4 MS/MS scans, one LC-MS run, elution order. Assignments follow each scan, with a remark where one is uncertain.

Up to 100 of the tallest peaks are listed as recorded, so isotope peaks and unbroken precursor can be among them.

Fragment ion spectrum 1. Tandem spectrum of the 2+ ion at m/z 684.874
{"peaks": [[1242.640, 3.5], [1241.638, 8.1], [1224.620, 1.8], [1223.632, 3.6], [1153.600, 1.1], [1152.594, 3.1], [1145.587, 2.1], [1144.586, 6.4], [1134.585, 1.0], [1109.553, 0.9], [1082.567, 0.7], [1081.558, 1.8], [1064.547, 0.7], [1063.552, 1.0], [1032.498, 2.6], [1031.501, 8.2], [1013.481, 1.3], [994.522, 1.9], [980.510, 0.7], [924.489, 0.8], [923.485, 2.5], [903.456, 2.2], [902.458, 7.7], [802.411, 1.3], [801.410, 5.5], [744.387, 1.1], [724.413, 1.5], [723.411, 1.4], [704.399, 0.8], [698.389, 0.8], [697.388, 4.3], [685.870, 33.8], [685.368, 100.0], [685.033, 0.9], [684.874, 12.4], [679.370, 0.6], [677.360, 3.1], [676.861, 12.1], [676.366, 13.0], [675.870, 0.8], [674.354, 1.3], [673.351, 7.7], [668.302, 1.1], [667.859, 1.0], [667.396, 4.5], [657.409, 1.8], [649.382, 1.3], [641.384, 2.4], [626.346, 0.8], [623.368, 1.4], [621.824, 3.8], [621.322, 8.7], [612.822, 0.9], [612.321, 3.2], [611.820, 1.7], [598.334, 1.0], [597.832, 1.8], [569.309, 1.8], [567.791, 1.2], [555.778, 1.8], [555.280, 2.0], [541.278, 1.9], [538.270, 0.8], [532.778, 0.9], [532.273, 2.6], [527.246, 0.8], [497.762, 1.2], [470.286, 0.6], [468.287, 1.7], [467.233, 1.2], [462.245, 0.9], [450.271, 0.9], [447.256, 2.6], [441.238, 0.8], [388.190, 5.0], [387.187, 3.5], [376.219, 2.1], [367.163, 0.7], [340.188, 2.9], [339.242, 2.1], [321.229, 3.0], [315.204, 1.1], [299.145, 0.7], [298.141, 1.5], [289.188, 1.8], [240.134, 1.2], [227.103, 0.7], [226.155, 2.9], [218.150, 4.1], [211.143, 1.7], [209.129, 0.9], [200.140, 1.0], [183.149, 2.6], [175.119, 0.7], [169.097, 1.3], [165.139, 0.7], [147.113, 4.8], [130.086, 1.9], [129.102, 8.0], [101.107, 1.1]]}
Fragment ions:
m/z 101.107: imm K
m/z 129.102: y1-H2O
m/z 130.086: y1-NH3
m/z 147.113: y1
m/z 470.286: b4
m/z 555.280: b9^2
m/z 555.778: b9^2 isotope
m/z 611.820: b10^2
m/z 675.870: prec-H2O^2
m/z 676.366: prec-NH3^2
m/z 684.874: prec^2
m/z 704.399: b6
m/z 980.510: b8
m/z 1081.558: a9
m/z 1082.567: a9 isotope
m/z 1109.553: b9
Sequence: ARKNPHFEELK - 80%; AKRNPHFEELK - 20%

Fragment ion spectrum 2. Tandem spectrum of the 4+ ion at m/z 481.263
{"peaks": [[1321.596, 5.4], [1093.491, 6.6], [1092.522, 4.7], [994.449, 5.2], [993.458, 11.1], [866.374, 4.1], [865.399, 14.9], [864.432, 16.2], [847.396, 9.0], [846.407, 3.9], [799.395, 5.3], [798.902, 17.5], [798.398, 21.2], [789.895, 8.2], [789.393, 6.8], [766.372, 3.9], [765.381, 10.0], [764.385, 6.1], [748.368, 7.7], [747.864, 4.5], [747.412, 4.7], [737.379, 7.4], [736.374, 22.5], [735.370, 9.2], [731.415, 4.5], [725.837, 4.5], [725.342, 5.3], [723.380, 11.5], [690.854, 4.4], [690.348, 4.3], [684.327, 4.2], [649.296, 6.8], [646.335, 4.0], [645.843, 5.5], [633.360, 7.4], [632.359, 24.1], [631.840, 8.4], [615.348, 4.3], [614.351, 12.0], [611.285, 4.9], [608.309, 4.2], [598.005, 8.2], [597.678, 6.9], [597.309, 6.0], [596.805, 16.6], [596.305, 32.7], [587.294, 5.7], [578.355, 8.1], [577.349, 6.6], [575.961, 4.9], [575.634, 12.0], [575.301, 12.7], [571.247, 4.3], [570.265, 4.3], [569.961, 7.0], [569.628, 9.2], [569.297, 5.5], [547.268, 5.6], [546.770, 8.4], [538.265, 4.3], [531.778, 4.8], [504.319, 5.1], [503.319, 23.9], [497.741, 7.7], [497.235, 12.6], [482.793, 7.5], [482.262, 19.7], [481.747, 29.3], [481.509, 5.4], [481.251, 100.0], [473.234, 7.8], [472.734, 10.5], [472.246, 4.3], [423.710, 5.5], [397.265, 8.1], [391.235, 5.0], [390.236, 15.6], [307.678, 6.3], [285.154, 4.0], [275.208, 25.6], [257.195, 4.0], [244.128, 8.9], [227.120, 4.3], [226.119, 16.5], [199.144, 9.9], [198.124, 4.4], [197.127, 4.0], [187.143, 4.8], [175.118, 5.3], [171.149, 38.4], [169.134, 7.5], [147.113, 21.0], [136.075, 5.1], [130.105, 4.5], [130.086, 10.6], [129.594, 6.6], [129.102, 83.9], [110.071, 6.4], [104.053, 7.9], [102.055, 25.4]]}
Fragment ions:
m/z 102.055: imm E
m/z 129.102: y1-H2O
m/z 129.594: y2-NH3^2
m/z 130.086: y1-NH3
m/z 130.105: y1-H2O isotope
m/z 147.113: y1
m/z 171.149: a2
m/z 199.144: b2
m/z 257.195: y2-H2O
m/z 275.208: y2
m/z 307.678: y5-H2O^2
m/z 390.236: y3
m/z 472.246: b8-H2O^2
m/z 503.319: y4
m/z 504.319: y4 isotope
m/z 531.778: b9^2
m/z 575.301: y14^3
m/z 575.634: y14^3 isotope
m/z 587.294: b10-H2O^2
m/z 596.305: b10^2
m/z 596.805: b10^2 isotope
m/z 597.309: b10^2 2nd isotope
m/z 614.351: y5-H2O
m/z 632.359: y5
m/z 633.360: y5 isotope
m/z 645.843: b11^2
m/z 690.348: y11^2
m/z 690.854: y11^2 isotope
m/z 731.415: y6
m/z 747.864: y12^2
m/z 748.368: y12^2 isotope
m/z 789.393: y13-H2O^2
m/z 789.895: y13-NH3^2
m/z 798.398: y13^2
m/z 798.902: y13^2 isotope
Sequence: VVKTDDRFTEVEIDKK - 99%

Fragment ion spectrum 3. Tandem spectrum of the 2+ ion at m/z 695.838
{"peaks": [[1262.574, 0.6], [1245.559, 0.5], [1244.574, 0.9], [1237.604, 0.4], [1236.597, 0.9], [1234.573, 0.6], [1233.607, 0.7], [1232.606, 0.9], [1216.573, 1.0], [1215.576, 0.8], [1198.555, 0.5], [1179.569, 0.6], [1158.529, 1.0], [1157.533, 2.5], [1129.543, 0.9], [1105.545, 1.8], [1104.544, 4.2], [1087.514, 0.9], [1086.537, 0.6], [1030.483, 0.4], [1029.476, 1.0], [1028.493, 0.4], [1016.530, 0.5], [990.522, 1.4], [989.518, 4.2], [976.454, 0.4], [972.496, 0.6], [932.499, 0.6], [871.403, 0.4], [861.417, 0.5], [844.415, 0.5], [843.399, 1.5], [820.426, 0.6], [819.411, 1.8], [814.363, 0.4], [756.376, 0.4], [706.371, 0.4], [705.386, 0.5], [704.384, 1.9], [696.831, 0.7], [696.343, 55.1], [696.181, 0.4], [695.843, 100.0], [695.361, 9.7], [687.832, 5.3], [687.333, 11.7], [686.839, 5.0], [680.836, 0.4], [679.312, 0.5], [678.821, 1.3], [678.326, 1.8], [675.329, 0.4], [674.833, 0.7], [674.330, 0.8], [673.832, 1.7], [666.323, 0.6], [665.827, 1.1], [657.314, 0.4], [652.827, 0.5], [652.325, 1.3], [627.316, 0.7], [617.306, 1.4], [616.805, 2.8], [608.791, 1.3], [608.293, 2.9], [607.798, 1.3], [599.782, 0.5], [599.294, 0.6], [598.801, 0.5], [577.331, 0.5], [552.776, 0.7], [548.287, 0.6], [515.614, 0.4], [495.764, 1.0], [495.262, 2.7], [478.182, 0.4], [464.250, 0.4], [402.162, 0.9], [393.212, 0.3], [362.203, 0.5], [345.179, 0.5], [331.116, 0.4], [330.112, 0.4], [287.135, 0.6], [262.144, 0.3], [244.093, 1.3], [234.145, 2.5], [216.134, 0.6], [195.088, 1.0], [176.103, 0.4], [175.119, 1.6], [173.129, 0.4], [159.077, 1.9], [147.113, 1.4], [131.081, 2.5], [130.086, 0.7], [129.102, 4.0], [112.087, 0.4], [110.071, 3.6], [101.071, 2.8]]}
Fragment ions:
m/z 101.071: imm Q
m/z 112.087: imm R-NH3
m/z 129.102: y1-H2O
m/z 130.086: y1-NH3
m/z 131.081: a2
m/z 147.113: y1
m/z 159.077: b2
m/z 216.134: y2-H2O
m/z 234.145: y2
m/z 244.093: int(QD)
m/z 287.135: b3
m/z 345.179: y3-NH3
m/z 362.203: y3
m/z 402.162: b4
m/z 495.262: y8^2
m/z 495.764: y8^2 isotope
m/z 548.287: y4
m/z 552.776: y9^2
m/z 607.798: y10-H2O^2
m/z 608.293: y10-NH3^2
m/z 608.791: y10-NH3^2 isotope
m/z 616.805: y10^2
m/z 617.306: y10^2 isotope
m/z 652.325: y11^2
m/z 652.827: y11^2 isotope
m/z 686.839: prec-H2O^2
m/z 687.333: prec-NH3^2
m/z 687.832: prec-NH3^2 isotope
m/z 695.843: prec^2
m/z 696.343: prec^2 isotope
m/z 704.384: y5
m/z 705.386: y5 isotope
m/z 819.411: y6
m/z 843.399: b8
m/z 932.499: y7
m/z 972.496: y8-NH3
m/z 989.518: y8
m/z 990.522: y8 isotope
m/z 1029.476: b9
m/z 1030.483: b9 isotope
m/z 1086.537: y9-H2O
m/z 1087.514: y9-NH3
m/z 1104.544: y9
m/z 1105.545: y9 isotope
m/z 1129.543: a10
m/z 1157.533: b10
m/z 1158.529: b10 isotope
m/z 1215.576: y10-NH3
m/z 1216.573: a11
m/z 1232.606: y10
m/z 1233.607: y10 isotope
m/z 1244.574: b11
Sequence: SAQDGLDRWQSK - 99%

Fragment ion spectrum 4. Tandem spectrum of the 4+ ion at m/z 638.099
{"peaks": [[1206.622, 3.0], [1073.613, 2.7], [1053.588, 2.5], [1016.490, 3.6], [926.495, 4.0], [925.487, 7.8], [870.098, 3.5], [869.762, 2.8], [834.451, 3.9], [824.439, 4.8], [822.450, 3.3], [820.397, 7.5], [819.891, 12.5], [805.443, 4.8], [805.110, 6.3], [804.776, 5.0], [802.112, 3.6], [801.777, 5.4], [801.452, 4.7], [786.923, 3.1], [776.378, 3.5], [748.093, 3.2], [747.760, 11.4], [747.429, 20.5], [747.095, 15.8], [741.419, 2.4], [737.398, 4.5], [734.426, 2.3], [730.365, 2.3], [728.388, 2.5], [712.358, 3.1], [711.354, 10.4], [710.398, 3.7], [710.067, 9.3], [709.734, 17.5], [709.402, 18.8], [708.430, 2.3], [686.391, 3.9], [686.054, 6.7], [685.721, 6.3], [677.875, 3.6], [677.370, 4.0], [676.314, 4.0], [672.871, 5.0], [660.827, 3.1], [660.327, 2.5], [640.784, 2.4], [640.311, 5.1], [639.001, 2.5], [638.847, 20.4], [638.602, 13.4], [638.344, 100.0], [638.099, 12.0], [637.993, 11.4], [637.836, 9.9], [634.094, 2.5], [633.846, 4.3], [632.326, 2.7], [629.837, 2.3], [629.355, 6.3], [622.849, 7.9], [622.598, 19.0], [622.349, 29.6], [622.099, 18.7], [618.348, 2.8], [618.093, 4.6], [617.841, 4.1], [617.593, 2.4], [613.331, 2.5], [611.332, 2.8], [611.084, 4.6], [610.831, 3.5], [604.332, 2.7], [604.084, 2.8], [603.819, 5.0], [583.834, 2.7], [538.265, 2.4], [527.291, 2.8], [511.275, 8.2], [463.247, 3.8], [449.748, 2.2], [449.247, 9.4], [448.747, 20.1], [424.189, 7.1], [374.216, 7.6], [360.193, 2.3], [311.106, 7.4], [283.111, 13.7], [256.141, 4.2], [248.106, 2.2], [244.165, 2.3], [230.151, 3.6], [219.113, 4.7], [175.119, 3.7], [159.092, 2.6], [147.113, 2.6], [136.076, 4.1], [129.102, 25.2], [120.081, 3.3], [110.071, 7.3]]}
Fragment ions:
m/z 110.071: imm H
m/z 120.081: imm F
m/z 136.076: imm Y
m/z 175.119: y1
m/z 256.141: y5^2
m/z 283.111: a2
m/z 311.106: b2
m/z 360.193: b3-CH4SO
m/z 374.216: y4
m/z 424.189: b3
m/z 463.247: y9^2
m/z 511.275: y5
m/z 527.291: y10^2
m/z 583.834: y11^2
m/z 622.099: prec-CH4SO^4
m/z 622.349: prec-CH4SO^4 isotope
m/z 622.598: prec-CH4SO^4 2nd isotope
m/z 622.849: prec-CH4SO^4 3rd isotope
m/z 633.846: prec-NH3^4
m/z 634.094: prec-NH3^4 isotope
m/z 638.099: prec^4
m/z 640.311: y6
m/z 685.721: y18^3
m/z 686.054: y18^3 isotope
m/z 686.391: y18^3 2nd isotope
m/z 709.402: y19^3
m/z 709.734: y19^3 isotope
m/z 710.067: y19^3 2nd isotope
m/z 710.398: y19^3 3rd isotope
m/z 711.354: y7
m/z 712.358: y7 isotope
m/z 747.095: y20^3
m/z 747.429: y20^3 isotope
m/z 747.760: y20^3 2nd isotope
m/z 748.093: y20^3 3rd isotope
m/z 801.452: y21^3
m/z 824.439: y8
m/z 925.487: y9
m/z 926.495: y9 isotope
m/z 1053.588: y10
m/z 1206.622: b10-CH4SO
Sequence: M[Oxidation]YLASQRKEFILKTLAEHGAAR - 99%

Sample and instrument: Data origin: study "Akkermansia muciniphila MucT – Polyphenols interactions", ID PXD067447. Organism: Akkermansia muciniphila ATCC BAA-835. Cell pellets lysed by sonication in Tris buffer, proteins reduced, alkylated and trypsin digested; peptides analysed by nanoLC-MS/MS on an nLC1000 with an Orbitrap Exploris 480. Recorded for this sample: strain: MucT (ATCC BAA-835); material: cells; medium: basal medium; treatment: vehicle control; time: 12 h. Enzyme used for proteolysis: trypsin. Spectra were acquired by HCD fragmentation; the instrument was Orbitrap Exploris 480.